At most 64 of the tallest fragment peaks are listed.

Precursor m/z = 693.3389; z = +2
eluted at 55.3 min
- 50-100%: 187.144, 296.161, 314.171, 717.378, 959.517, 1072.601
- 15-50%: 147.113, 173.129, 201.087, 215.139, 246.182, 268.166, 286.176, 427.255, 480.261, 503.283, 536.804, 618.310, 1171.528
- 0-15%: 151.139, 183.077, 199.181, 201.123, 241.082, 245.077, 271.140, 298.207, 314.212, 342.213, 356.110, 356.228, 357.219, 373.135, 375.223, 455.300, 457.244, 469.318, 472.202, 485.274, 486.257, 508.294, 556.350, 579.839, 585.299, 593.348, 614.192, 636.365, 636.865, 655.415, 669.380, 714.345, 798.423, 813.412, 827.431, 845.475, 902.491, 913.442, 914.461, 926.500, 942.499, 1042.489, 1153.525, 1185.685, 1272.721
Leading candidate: TLEEDEEELFK(+4)
Conf.: probable
Other contenders: -
Modifications: a SILAC label on K11; Intensity explained: 15%; Bonds covered: 7 of 10; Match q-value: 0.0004; Source protein: Ran-specific GTPase-activating protein (RANBP1, P43487); Location: 40-50; Measured neutral mass: 1384.663 Da
Fragment ions: y1 151.139 | a2 187.144 | b2 215.139 | y2 298.207 | y5 669.380 | y6 798.423 | y7 913.442 | y8 1042.489 | y9-H2O 1153.525 | y9 1171.528

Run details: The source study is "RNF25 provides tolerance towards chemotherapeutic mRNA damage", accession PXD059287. Sample origin: Homo sapiens. Recorded for this sample: strain: HAP1; material: cells; dose: 5 µM; time: 4 hours; extract: diGly (ubiquitin remnant) peptide enrichment. Peptides were produced with trypsin as the protease. Mass spectrometer: Q Exactive Plus. Fragmentation method: HCD.